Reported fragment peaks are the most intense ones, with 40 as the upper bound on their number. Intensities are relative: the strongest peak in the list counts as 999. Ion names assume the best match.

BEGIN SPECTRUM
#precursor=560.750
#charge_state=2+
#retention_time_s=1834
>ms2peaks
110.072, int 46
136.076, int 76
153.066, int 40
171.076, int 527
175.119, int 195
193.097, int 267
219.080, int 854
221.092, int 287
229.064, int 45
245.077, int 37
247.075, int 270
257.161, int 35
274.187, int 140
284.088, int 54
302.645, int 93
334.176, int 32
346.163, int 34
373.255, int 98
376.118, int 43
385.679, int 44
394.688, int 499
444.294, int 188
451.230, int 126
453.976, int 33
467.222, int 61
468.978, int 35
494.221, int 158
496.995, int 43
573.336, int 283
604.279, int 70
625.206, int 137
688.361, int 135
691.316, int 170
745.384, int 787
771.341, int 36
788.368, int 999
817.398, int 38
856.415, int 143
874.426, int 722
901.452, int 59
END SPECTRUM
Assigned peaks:
  175.119 y1
  219.080 a2
  229.064 b2-18
  245.077 int. DE
  247.075 b2
  257.161 y2-17
  274.187 y2
  373.255 y3
  376.118 b3
  444.294 y4
  573.336 y5
  688.361 y6
  745.384 y7
  856.415 y8-18
  874.426 y8
Match: DMEGDEAVVR (confidence 0.99)
Formula: C44H73N13O19S | Monoisotopic mass: 1119.4866 Da | Protein: U5 small nuclear ribonucleoprotein 200 kDa helicase (SNRNP200, O75643) | Protein positions: 228-237 | Species: Homo sapiens | Precursor neutral mass: 1119.485 Da

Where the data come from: Species: Homo sapiens. Precursors were fragmented using HCD.